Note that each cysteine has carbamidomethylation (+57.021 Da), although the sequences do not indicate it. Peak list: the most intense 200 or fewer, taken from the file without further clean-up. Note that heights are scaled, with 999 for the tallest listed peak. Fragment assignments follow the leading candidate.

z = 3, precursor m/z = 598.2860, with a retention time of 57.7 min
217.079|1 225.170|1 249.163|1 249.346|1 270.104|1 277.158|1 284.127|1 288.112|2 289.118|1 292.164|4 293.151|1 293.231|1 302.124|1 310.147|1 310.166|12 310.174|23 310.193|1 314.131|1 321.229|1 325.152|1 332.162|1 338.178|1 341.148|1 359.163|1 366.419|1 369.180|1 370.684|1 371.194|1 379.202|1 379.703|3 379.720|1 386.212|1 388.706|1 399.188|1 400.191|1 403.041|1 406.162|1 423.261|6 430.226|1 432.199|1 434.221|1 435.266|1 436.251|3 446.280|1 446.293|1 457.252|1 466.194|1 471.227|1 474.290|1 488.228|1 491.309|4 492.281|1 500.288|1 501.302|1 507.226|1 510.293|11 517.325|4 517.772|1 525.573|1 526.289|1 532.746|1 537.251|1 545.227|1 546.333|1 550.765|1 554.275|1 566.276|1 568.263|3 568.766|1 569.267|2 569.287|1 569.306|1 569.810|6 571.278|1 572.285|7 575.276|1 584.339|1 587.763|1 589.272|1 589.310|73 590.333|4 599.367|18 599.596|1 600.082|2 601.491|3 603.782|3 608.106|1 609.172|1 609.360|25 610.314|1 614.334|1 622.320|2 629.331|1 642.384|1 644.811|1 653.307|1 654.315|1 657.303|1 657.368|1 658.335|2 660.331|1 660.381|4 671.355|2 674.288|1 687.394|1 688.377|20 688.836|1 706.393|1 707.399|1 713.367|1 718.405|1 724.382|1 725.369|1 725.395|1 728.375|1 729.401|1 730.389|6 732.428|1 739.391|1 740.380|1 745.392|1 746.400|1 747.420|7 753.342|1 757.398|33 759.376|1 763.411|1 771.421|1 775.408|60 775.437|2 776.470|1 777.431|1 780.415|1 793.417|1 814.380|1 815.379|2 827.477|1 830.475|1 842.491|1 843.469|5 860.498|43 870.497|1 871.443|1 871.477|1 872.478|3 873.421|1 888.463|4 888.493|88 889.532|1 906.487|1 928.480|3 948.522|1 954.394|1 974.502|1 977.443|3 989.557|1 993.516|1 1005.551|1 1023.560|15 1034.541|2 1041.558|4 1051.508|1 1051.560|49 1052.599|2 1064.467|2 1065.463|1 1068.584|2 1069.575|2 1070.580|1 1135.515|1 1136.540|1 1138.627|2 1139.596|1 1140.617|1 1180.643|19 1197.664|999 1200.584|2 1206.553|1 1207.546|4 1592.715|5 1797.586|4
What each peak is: 434.22 = y4 | 571.28 = y5 | 814.38 = y7 | 977.44 = y8 | 1064.47 = y9 | 532.75 = y9²⁺ | 1135.52 = y10 | 568.26 = y10²⁺ | 1206.55 = y11 | 603.78 = y11²⁺ | 653.31 = y12²⁺ | 688.84 = y13²⁺ | 753.34 = y14²⁺ | 1592.72 = y15 | 488.23 = b5 | 658.34 = b7 | 644.81 = y12-NH3²⁺ | 399.19 = b4-H2O | 569.29 = b6-H2O | 568.77 = y10²⁺ 13C | 1065.46 = y9 13C
Putative peptide: SLSEAVAASYGWHGAMR
Estimated probability: 60%

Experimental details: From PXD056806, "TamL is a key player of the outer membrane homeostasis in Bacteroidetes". The sample was obtained from Flavobacterium johnsoniae. Sample conditions: medium: CYE medium. The proteins underwent trypsin digestion. The spectra were recorded on timsTOF Pro.